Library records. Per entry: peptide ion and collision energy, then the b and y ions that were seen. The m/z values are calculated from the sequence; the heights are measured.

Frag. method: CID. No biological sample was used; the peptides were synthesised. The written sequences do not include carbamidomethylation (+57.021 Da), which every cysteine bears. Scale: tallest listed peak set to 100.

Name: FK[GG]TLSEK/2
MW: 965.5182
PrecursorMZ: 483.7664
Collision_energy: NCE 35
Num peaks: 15
147.113 5 y1
276.155 8 y2
289.163 1 y5^2
302.676 1 b4^2
346.192 2 b5^2
363.187 22 y3
390.214 28 b2
410.714 14 b6^2
476.271 23 y4
491.261 7 b3
577.319 100 y5
604.345 28 b4
691.377 6 b5
819.457 7 y6
820.420 16 b6

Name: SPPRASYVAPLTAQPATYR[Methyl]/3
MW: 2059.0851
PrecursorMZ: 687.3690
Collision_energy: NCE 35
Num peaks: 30
311.171 3 y5^2
352.198 2 y2
375.201 2 y6^2
429.727 2 b8^2
453.246 1 y3
461.243 2 y8^2
465.246 14 b9^2
513.772 5 b10^2
524.283 2 y4
566.311 58 y10^2
570.314 16 b11^2
596.315 1 b6
601.830 9 y11^2
621.336 100 y5
656.356 18 b13^2
720.386 88 b14^2
749.394 25 y6
759.378 1 b7
804.431 2 b16^2
820.431 15 y7
854.954 3 b17^2
858.447 8 b8
921.479 10 y8
929.484 35 b9
936.486 2 b18^2
1034.563 1 y9
1131.616 7 y10
1139.621 3 b11
1311.706 1 b13
1439.764 1 b14

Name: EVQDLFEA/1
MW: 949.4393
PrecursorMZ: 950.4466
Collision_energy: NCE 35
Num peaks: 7
357.177 4 b3
472.204 4 b4
585.288 31 b5
594.277 3 y5
722.336 6 y6
732.356 60 b6
861.399 100 b7

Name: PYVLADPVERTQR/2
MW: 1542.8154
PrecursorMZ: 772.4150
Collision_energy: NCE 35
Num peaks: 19
261.123 9 b2
360.192 15 b3
404.225 5 y3
443.249 65 y7^2
473.276 7 b4
500.762 3 y8^2
544.313 7 b5
560.326 11 y4
592.823 2 y10^2
642.357 3 y11^2
659.340 52 b6
685.359 1 b12^2
723.889 2 y12^2
885.490 100 y7
984.504 7 b9
1000.517 2 y8
1071.554 1 y9
1140.605 2 b10
1369.711 5 b12

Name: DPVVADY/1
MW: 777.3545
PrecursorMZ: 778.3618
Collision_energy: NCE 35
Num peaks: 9
297.108 7 y2
312.155 49 b3
368.145 2 y3
411.224 79 b4
467.214 15 y4
482.261 82 b5
566.282 3 y5
597.288 100 b6
663.335 3 y6

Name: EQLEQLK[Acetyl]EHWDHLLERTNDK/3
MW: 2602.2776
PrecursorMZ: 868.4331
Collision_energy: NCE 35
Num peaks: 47
258.108 2 b2
262.140 2 y2
317.169 3 y5^2
371.193 14 b3
376.183 2 y3
381.691 3 y6^2
438.233 7 y7^2
456.245 3 b7^2
477.230 4 y4
494.775 4 y8^2
500.235 6 b4
520.767 4 b8^2
563.304 64 y9^2
589.296 4 b9^2
620.818 7 y10^2
628.294 3 b5
633.331 20 y5
682.336 10 b10^2
713.857 33 y11^2
739.849 23 b11^2
741.378 36 b6
762.374 18 y6
782.387 91 y12^2
808.379 27 b12^2
846.908 79 y13^2
875.458 17 y7
911.483 9 b7
921.463 9 b14^2
931.961 87 y14^2
985.984 9 b15^2
988.542 83 y8
1040.526 9 b8
1052.532 59 y16^2
1064.035 6 b16^2
1114.558 5 b17^2
1117.053 54 y17^2
1125.601 16 y9
1171.580 8 b18^2
1173.595 100 y18^2
1177.585 10 b9
1229.093 49 b19^2
1237.625 15 y19^2
1240.628 5 y10
1363.664 3 b10
1426.707 2 y11
1478.691 14 b11
1563.766 2 y12

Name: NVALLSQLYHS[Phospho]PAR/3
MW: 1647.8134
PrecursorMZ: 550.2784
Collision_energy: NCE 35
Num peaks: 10
214.119 5 b2
285.156 3 b3
398.240 2 b4
511.324 2 b5
526.240 10 y8^2
569.756 5 y9^2
570.314 3 b10^2
626.298 8 y10^2
682.840 15 y11^2
718.358 100 y12^2

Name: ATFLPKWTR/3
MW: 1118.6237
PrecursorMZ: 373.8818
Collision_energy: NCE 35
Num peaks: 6
173.092 10 b2
344.200 6 y5^2
400.742 6 y6^2
474.277 100 y7^2
524.801 12 y8^2
530.297 11 b5

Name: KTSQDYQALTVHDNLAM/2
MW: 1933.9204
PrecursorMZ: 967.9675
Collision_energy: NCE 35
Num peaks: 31
445.241 1 b4
560.267 11 b5
563.249 2 y5
686.846 3 b12^2
688.337 2 y12^2
700.308 30 y6
723.331 6 b6
744.360 13 b13^2
745.851 2 y13^2
799.377 14 y7
801.381 23 b14^2
809.880 2 y14^2
851.389 11 b7
853.396 3 y15^2
857.923 54 b15^2
893.442 100 b16^2
900.424 26 y8
903.920 22 y16^2
922.427 11 b8
1013.508 10 y9
1035.510 25 b9
1084.546 11 y10
1136.558 12 b10
1212.604 3 y11
1235.627 27 b11
1372.686 14 b12
1375.667 14 y12
1487.713 6 b13
1490.694 3 y13
1705.785 2 y15
1806.833 1 y16

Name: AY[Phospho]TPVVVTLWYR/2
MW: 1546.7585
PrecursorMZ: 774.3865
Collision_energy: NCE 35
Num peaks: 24
315.074 14 b2
338.182 12 y2
416.122 50 b3
468.769 4 y7^2
513.174 4 b4
518.303 1 y8^2
524.262 35 y3
566.829 4 y9^2
612.243 46 b5
617.353 21 y10^2
637.346 15 y4
711.311 45 b6
738.393 84 y5
738.868 20 y11^2
810.380 46 b7
837.462 71 y6
911.427 6 b8
936.530 80 y7
1024.511 19 b9
1035.599 6 y8
1132.651 100 y9
1210.591 11 b10
1233.699 10 y10
1373.654 5 b11

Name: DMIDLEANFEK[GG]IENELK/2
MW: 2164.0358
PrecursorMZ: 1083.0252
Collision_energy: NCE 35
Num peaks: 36
360.159 7 b3
389.239 5 y3
475.186 23 b4
503.282 34 y4
558.798 3 y8^2
588.270 19 b5
632.325 73 y5
689.354 9 y10^2
710.824 4 b11^2
717.312 24 b6
724.873 9 y11^2
745.409 75 y6
788.349 27 b7
789.394 16 y12^2
845.936 28 y13^2
902.392 13 b8
903.449 56 y14^2
953.430 15 b15^2
959.991 30 y15^2
987.547 56 y7
1009.972 4 b16^2
1025.512 55 y16^2
1049.461 34 b9
1116.589 60 y8
1178.503 14 b10
1263.658 56 y9
1377.701 85 y10
1420.641 16 b11
1448.738 100 y11
1533.725 23 b12
1577.781 57 y12
1662.768 13 b13
1690.865 11 y13
1776.811 6 b14
1805.892 12 y14
1905.854 7 b15

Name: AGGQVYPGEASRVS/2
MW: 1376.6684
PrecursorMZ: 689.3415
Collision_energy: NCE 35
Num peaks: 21
314.146 5 b4
361.219 2 y3
413.214 10 b5
448.251 6 y4
519.289 8 y5
532.772 2 y10^2
576.278 33 b6
587.286 8 b12^2
596.801 1 y11^2
625.312 2 y12^2
636.820 29 b13^2
648.331 1 y6
653.823 1 y13^2
705.353 3 y7
802.405 100 y8
859.394 5 b9
930.432 4 b10
965.469 38 y9
1017.464 2 b11
1064.537 9 y10
1173.565 1 b12

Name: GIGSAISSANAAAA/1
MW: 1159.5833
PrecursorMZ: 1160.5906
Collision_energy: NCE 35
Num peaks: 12
499.287 1 b6
575.278 2 y7
586.320 2 b7
662.310 13 y8
673.352 4 b8
744.389 8 b9
775.394 4 y9
858.432 15 b10
929.469 58 b11
990.485 1 y12
1000.506 68 b12
1071.543 100 b13